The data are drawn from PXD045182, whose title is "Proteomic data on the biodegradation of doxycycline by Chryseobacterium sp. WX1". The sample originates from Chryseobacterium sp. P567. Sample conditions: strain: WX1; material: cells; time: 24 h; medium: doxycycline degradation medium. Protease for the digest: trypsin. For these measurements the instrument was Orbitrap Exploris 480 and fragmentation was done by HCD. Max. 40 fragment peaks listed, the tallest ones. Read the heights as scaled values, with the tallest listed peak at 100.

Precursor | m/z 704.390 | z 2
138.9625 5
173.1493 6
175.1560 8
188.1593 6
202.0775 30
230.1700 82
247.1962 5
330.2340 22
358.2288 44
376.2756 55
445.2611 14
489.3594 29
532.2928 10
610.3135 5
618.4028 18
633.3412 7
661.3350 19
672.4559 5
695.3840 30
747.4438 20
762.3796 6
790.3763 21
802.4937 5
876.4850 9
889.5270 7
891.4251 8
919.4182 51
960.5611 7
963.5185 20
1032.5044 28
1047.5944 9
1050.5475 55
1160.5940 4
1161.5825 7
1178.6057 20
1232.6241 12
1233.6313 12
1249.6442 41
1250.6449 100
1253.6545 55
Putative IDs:
#1 (tmt)-QSSEEEIK(tmt) - firm, 99%
Modifications: a TMT 6/10/11-plex tag on the N-terminus and a TMT 6/10/11-plex tag on K8 | Chemical formula: C54[13C]8H104N12[15N]2O22 | Cleavages seen: 7 of 7 | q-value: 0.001 | Residues whose order the peaks leave open: none
Assigned peaks: 230.1700 [tag ion], 376.2756 [y1], 1050.5475 [y7], 919.4182 [b6], 358.2288 [b1], 695.3840 [parent-H2O²⁺], 489.3594 [y2], 1032.5044 [b7], 330.2340 [a1], 790.3763 [b5], 963.5185 [y6], 747.4438 [y4], 661.3350 [b4], 618.4028 [y3], 445.2611 [b2], 532.2928 [b3], 876.4850 [y5], 891.4251 [a6], 633.3412 [a4], 762.3796 [a5]